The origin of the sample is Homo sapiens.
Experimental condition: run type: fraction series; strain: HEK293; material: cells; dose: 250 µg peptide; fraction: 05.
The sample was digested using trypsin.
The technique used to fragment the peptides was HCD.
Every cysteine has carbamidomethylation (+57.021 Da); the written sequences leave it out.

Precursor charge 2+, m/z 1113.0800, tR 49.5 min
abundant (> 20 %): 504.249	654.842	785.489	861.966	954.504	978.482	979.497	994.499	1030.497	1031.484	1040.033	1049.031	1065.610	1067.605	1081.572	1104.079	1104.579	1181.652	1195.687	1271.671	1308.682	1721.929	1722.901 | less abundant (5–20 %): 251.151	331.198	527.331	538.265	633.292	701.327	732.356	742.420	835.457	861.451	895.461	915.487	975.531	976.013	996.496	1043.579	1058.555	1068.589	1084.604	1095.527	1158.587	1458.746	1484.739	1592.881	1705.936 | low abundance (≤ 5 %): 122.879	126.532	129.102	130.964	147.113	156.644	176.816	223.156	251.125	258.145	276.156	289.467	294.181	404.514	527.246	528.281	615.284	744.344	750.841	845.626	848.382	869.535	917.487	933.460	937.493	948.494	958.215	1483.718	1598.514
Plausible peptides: {"RKLETNPDIKPSNVEPMEK": "near certain"}
Molecular formula: C95H161N27O32S
Monoisotopic mass: 2224.1522 Da
Explained intensity: 44%
Bonds covered: 10 of 18
Protein: Guanine nucleotide-binding protein-like 3 (GNL3, Q9BVP2)
Protein positions: 90-108
Taxon: Homo sapiens
Observed mass: 2224.145 Da
Order not shown by the fragments: R1-E4, T5-N6, P7-D8, P11-N13, P16-M17
Explained peaks: y1 147.11, y2 276.16, y4 504.25, y5 633.29, y6 732.36, y9 1030.50, y10 1158.59, y11 1271.67, b4 527.33, b6 742.42, b8 954.50, b10 1195.69, b14 1592.88, b15 1721.93, b18(2+) 1040.03, y1-18 129.10, y2-18 258.15, y5-18 615.28, parent-18(2+) 1104.08, parent-17(2+) 1104.58, int PSNVE 527.25